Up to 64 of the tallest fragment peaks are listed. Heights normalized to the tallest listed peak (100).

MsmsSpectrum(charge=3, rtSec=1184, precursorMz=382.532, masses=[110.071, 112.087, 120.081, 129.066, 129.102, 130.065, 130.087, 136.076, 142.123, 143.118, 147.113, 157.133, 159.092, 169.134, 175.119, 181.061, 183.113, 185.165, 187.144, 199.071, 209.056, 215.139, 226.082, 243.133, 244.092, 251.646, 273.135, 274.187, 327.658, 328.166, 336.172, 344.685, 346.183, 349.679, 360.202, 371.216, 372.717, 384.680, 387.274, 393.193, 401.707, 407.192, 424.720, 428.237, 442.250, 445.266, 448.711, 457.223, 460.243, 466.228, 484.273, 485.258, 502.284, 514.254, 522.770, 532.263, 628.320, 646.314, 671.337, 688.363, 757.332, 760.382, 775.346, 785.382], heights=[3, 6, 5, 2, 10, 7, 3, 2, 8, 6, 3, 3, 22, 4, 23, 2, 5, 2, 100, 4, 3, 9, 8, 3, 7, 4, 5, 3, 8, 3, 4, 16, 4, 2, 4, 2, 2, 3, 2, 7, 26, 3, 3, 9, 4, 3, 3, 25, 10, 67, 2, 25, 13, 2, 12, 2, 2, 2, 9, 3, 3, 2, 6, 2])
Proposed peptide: TIENWGGGRR (0.99)
PTMs: none
Molecular formula: C48H76N18O15
Monoisotopic mass: 1144.5738 Da
Intensity explained: 73%
Residues whose order the peaks leave open: G7-R9
Fragment matches:
* 187.144 = a2
* 466.228 = y8²⁺
* 401.707 = y7²⁺
* 485.258 = y5-NH3
* 457.223 = y8-H2O²⁺
* 175.119 = y1
* 159.092 = imm. W
* 344.685 = y6²⁺
* 502.284 = y5
* 522.770 = y9²⁺
* 215.139 = b2
* 671.337 = y6-NH3
* 428.237 = y4-NH3
* 226.082 = EN-H2O internal
* 244.092 = EN internal
* 393.193 = y7-NH3²⁺
* 112.087 = imm. R-NH3
* 251.646 = y5²⁺
* 336.172 = y6-NH3²⁺
* 688.363 = y6
* 243.133 = y5-NH3²⁺
* 445.266 = y4
* 371.216 = y3-NH3
* 514.254 = y9-NH3²⁺
* 785.382 = y7-NH3

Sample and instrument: The spectra were recorded with HCD fragmentation. Material: synthetic peptides.